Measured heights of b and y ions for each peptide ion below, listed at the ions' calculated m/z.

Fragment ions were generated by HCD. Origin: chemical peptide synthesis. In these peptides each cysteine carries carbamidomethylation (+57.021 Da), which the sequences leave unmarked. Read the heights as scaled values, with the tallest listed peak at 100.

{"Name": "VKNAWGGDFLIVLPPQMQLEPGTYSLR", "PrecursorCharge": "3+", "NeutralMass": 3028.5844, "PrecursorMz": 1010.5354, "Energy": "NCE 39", "peakList": {"175.119": [17, "y1"], "228.171": [4, "b2"], "288.203": [3, "y2"], "342.214": [3, "b3"], "375.235": [5, "y3"], "397.214": [3, "y7(2+)"], "413.251": [4, "b4"], "414.704": [2, "b8(2+)"], "538.298": [5, "y4"], "599.330": [6, "b5"], "639.346": [3, "y5"], "656.352": [2, "b6"], "696.367": [10, "y6"], "713.373": [2, "b7"], "760.382": [4, "y13(2+)"], "793.420": [100, "y7"], "808.909": [26, "y14(2+)"], "828.400": [6, "b8"], "922.463": [22, "y8"], "975.468": [10, "b9"], "1035.547": [20, "y9"], "1088.552": [18, "b10"], "1163.605": [13, "y10"], "1187.627": [2, "y21(2+)"], "1201.636": [10, "b11"], "1294.646": [15, "y11"], "1300.705": [4, "b12"], "1413.789": [2, "b13"], "1422.705": [5, "y12"], "1519.757": [15, "y13"], "1616.810": [20, "y14"], "1729.894": [2, "y15"]}}

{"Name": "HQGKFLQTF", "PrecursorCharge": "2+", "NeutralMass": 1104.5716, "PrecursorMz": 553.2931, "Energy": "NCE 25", "peakList": {"166.086": [65, "y1"], "266.125": [63, "b2"], "267.134": [65, "y2"], "395.193": [11, "y3"], "420.230": [23, "b7(2+)"], "420.734": [7, "y7(2+)"], "451.241": [6, "b4"], "470.754": [66, "b8(2+)"], "484.764": [7, "y8(2+)"], "598.310": [8, "b5"], "711.394": [32, "b6"], "839.452": [54, "b7"], "840.461": [100, "y7"], "968.520": [47, "y8"]}}

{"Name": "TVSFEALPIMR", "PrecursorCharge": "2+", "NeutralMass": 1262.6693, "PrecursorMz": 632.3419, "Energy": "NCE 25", "peakList": {"175.119": [3, "y1"], "201.123": [46, "b2"], "288.155": [14, "b3"], "306.159": [2, "y2"], "415.234": [1, "y7(2+)"], "419.243": [1, "y3"], "435.224": [1, "b4"], "488.768": [3, "y8(2+)"], "516.296": [56, "y4"], "532.284": [6, "y9(2+)"], "564.266": [4, "b5"], "581.818": [1, "y10(2+)"], "629.380": [23, "y5"], "635.304": [3, "b6"], "700.417": [41, "y6"], "748.388": [2, "b7"], "829.460": [38, "y7"], "976.528": [22, "y8"], "1063.560": [100, "y9"], "1162.629": [1, "y10"]}}

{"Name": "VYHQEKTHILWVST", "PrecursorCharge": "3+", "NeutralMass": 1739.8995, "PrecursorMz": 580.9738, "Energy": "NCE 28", "peakList": {"120.066": [85, "y1"], "207.098": [81, "y2"], "263.139": [6, "b2"], "306.166": [2, "y3"], "400.198": [36, "b3"], "492.245": [1, "y4"], "512.254": [9, "b8(2+)"], "528.257": [11, "b4"], "568.796": [24, "b9(2+)"], "625.338": [57, "b10(2+)"], "657.299": [8, "b5"], "671.362": [3, "y11(2+)"], "718.378": [100, "b11(2+)"], "739.891": [2, "y12(2+)"], "767.912": [61, "b12(2+)"], "811.428": [15, "b13(2+)"], "821.423": [1, "y13(2+)"], "886.442": [2, "b7"], "1023.501": [4, "b8"], "1136.585": [6, "b9"], "1249.669": [4, "b10"], "1435.748": [1, "b11"]}}

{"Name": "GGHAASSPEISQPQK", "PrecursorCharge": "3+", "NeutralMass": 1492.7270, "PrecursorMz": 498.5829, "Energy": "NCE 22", "peakList": {"147.113": [10, "y1"], "250.645": [1, "y4(2+)"], "252.109": [2, "b3"], "275.171": [1, "y2"], "284.627": [1, "b7(2+)"], "294.161": [7, "y5(2+)"], "323.146": [3, "b4"], "333.154": [33, "b8(2+)"], "350.703": [23, "y6(2+)"], "372.224": [42, "y3"], "394.183": [6, "b5"], "397.675": [41, "b9(2+)"], "454.217": [28, "b10(2+)"], "463.751": [100, "y8(2+)"], "481.215": [7, "b6"], "497.733": [13, "b11(2+)"], "500.283": [14, "y4"], "507.267": [3, "y9(2+)"], "561.762": [4, "b12(2+)"], "568.247": [48, "b7"], "587.315": [98, "y5"], "665.300": [3, "b8"], "674.318": [6, "b14(2+)"], "700.399": [53, "y6"], "718.860": [2, "y14(2+)"], "794.343": [67, "b9"], "829.441": [12, "y7"], "907.427": [5, "b10"], "926.494": [3, "y8"], "1122.517": [2, "b12"]}}

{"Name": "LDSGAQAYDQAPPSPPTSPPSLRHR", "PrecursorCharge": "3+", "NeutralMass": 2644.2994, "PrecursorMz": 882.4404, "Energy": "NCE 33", "peakList": {"175.119": [51, "y1"], "229.118": [17, "b2"], "312.178": [9, "y2"], "316.150": [8, "b3"], "431.754": [19, "y7(2+)"], "444.209": [9, "b5"], "475.270": [5, "y8(2+)"], "525.794": [5, "y9(2+)"], "574.320": [17, "y10(2+)"], "622.847": [48, "y11(2+)"], "643.305": [6, "b7"], "666.363": [13, "y12(2+)"], "714.889": [56, "y13(2+)"], "763.415": [100, "y14(2+)"], "798.934": [26, "y15(2+)"], "806.368": [6, "b8"], "862.963": [34, "y16(2+)"], "920.477": [21, "y17(2+)"], "1002.008": [36, "y18(2+)"], "1037.527": [23, "y19(2+)"], "1101.556": [7, "y20(2+)"], "1209.101": [8, "y23(2+)"], "1266.615": [6, "y24(2+)"]}}

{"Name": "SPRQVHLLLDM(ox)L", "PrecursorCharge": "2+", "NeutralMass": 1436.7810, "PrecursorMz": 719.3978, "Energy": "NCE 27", "peakList": {"132.102": [27, "y1"], "279.137": [57, "y2"], "394.164": [37, "y3"], "409.735": [27, "b7(2+)"], "466.277": [67, "b8(2+)"], "507.248": [20, "y4"], "522.819": [20, "b9(2+)"], "580.333": [85, "b10(2+)"], "653.850": [100, "b11(2+)"], "705.379": [42, "b6"], "818.463": [50, "b7"], "931.547": [57, "b8"], "1044.631": [39, "b9"], "1159.658": [27, "b10"]}}

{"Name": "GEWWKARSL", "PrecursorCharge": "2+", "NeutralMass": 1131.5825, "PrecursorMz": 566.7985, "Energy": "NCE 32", "peakList": {"132.102": [1, "y1"], "187.071": [10, "b2"], "219.134": [2, "y2"], "287.687": [1, "y5(2+)"], "373.151": [28, "b3"], "375.235": [10, "y3"], "380.727": [12, "y6(2+)"], "446.272": [55, "y4"], "457.735": [11, "b7(2+)"], "473.767": [51, "y7(2+)"], "501.251": [4, "b8(2+)"], "538.288": [6, "y8(2+)"], "559.230": [4, "b4"], "574.367": [100, "y5"], "758.362": [2, "b6"], "760.446": [93, "y6"], "914.463": [1, "b7"], "946.526": [25, "y7"]}}

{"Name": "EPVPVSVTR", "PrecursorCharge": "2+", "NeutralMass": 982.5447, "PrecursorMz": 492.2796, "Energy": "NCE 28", "peakList": {"175.119": [1, "y1"], "227.103": [3, "b2"], "276.167": [4, "y2"], "281.171": [1, "y5(2+)"], "326.171": [3, "b3"], "329.698": [100, "y6(2+)"], "375.235": [4, "y3"], "379.232": [8, "y7(2+)"], "427.758": [1, "y8(2+)"], "462.267": [44, "y4"], "561.336": [12, "y5"], "658.388": [94, "y6"], "757.457": [8, "y7"]}}

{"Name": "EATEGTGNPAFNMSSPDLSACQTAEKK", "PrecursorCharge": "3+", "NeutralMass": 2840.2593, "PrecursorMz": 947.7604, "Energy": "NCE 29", "peakList": {"147.113": [7, "y1"], "201.087": [27, "b2"], "275.208": [21, "y2"], "302.135": [21, "b3"], "404.250": [9, "y3"], "431.177": [6, "b4"], "468.234": [4, "y8(2+)"], "475.287": [12, "y4"], "511.750": [5, "y9(2+)"], "568.292": [7, "y10(2+)"], "576.335": [9, "y5"], "589.246": [4, "b6"], "646.268": [4, "b7"], "674.332": [43, "y12(2+)"], "704.394": [8, "y6"], "717.848": [13, "y13(2+)"], "760.311": [15, "b8"], "761.364": [12, "y14(2+)"], "826.885": [11, "y15(2+)"], "864.424": [16, "y7"], "883.906": [15, "y16(2+)"], "928.401": [4, "b10"], "935.461": [17, "y8"], "957.440": [19, "y17(2+)"], "992.959": [4, "y18(2+)"], "1022.494": [27, "y9"], "1041.485": [100, "y19(2+)"], "1098.507": [10, "y20(2+)"], "1127.017": [20, "y21(2+)"], "1135.578": [16, "y10"], "1177.541": [6, "y22(2+)"], "1189.512": [7, "b12"], "1206.052": [23, "y23(2+)"], "1250.604": [5, "y11"], "1347.657": [49, "y12"], "1434.689": [17, "y13"], "1521.721": [20, "y14"], "1652.762": [5, "y15"]}}

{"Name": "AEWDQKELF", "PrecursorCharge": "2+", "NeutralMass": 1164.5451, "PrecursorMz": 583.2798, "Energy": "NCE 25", "peakList": {"166.086": [93, "y1"], "201.087": [62, "b2"], "279.170": [25, "y2"], "387.166": [9, "b3"], "444.198": [22, "b7(2+)"], "483.240": [70, "y7(2+)"], "500.740": [15, "b8(2+)"], "502.193": [7, "b4"], "536.308": [14, "y4"], "547.761": [4, "y8(2+)"], "630.252": [9, "b5"], "664.366": [18, "y5"], "758.347": [8, "b6"], "779.393": [55, "y6"], "887.389": [80, "b7"], "965.473": [100, "y7"], "1000.473": [88, "b8"]}}